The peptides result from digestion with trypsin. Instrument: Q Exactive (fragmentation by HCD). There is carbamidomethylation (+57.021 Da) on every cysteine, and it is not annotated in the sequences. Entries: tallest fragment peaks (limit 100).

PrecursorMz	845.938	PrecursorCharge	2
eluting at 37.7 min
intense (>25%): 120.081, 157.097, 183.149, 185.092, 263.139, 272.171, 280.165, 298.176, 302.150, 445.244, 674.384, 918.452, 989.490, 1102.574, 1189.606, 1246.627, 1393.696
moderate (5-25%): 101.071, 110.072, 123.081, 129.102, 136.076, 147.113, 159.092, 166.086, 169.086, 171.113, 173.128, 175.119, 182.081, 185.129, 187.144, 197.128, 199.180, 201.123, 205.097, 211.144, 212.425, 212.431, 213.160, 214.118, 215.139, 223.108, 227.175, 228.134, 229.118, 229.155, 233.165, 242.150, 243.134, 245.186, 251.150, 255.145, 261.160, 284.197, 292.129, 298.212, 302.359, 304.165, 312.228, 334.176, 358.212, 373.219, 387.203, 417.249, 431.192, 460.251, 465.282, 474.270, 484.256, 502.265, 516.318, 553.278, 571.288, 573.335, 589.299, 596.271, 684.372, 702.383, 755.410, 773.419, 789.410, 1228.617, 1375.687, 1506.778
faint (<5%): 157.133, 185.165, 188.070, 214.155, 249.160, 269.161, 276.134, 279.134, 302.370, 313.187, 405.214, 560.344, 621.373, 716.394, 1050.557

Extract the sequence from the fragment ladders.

The 2+ precursor at m/z 845.938 corresponds to a neutral mass of 1689.861 Da.

y series, reading in from the C-terminus, initial value water plus a proton (19.018):
y1 175.119: +156.101 = R
y2 272.171: +97.052 = P
y3 373.219: +101.048 = T
y4 460.251: +87.032 = S
y5 573.335: +113.084 = L/I
y6 674.384: +101.049 = T
y7 789.410: +115.026 = D
y8 918.452: +129.042 = E
y9 989.490: +71.038 = A
y10 1102.574: +113.084 = L/I
y11 1189.606: +87.032 = S
y12 1246.627: +57.021 = G
y13 1393.696: +147.069 = F
y14 1506.778: +113.082 = L/I
Subtract the last y ion from the whole peptide (MH+): 184.09 = maybe P + S; order not shown

b ladder (N-terminus first), start = proton (1.007):
b2 185.092: +184.085 = maybe P + S; order not shown
b3 298.176: +113.084 = L/I
b4 445.244: +147.068 = F
b5 502.265: +57.021 = G
b6 589.299: +87.034 = S
b7 702.383: +113.084 = L/I
b8 773.419: +71.036 = A

That gives (184.085 Da)LFGSLAEDTLSTPR; these steps do not settle the rest. Any L could be I.

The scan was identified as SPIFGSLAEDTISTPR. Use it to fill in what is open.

Gap 184.085 -> SP (184.085)
The peptide's calculated mass is 1689.857 Da.

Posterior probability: 99%
Explained peaks: F immonium 120.081, a2 157.097, internal LA-28 157.133, internal SL-28 173.128, y1 175.119, internal PI-28 183.149, b2 185.092, internal LA 185.129, internal TI-28 187.144, internal TI-18 197.128, internal SL 201.123, internal FG 205.097, internal PI 211.144, internal TI 215.139, internal IF-28 233.165, y2-17 255.145, internal IF 261.160, y2 272.171, b3-18 280.165, internal FGS 292.129, b3 298.176, internal PIF 358.212, y3 373.219, internal IFGS 405.214, a4 417.249, b4 445.244, y4 460.251, a5 474.270, b5-18 484.256, b5 502.265, b6-18 571.288, y5 573.335, b6 589.299, y6 674.384, b7-18 684.372, b7 702.383, b8-18 755.410, b8 773.419, y7 789.410, y8 918.452, y9 989.490, y10 1102.574, y11 1189.606, y12-18 1228.617, y12 1246.627, y13-18 1375.687, y13 1393.696, y14 1506.778